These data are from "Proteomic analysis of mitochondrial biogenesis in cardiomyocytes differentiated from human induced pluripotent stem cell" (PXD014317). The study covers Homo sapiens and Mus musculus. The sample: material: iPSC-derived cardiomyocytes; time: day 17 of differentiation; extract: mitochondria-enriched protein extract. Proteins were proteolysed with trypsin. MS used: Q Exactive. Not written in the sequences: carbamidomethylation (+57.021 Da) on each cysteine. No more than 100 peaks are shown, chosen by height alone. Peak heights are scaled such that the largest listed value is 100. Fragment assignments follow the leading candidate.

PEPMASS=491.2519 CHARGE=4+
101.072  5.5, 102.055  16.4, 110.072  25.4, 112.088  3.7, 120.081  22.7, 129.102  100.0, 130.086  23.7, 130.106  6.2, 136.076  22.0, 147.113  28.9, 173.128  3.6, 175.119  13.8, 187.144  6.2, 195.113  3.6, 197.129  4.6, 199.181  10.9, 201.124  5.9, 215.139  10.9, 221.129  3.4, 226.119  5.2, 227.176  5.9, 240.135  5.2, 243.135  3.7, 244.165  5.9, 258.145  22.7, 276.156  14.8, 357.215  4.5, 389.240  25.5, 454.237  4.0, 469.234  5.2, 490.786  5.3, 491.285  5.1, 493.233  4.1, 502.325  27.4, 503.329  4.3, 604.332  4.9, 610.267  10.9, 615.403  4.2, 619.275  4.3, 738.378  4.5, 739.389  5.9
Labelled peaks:
| m/z | ion |
|---|---|
| 147.113 | y1 |
| 276.156 | y2 |
| 389.240 | y3 |
| 502.325 | y4 |
| 615.403 | y5 |
| 357.215 | b3 |
| 610.267 | b10^2 |
| 129.102 | y1-H2O |
| 130.086 | y1-NH3 |
| 258.145 | y2-H2O |
| 101.072 | imm. Q |
| 102.055 | imm. E |
| 130.106 | y1-H2O isotope |
| 503.329 | y4 isotope |
Likeliest peptide: KVENEDM(+15.99)NKDQILLEK
P(correct): 90%
Chemical formula: C82H140N22O31S; Mass error: +0.5 ppm; Order not shown by the fragments: K1-E3, N4-D10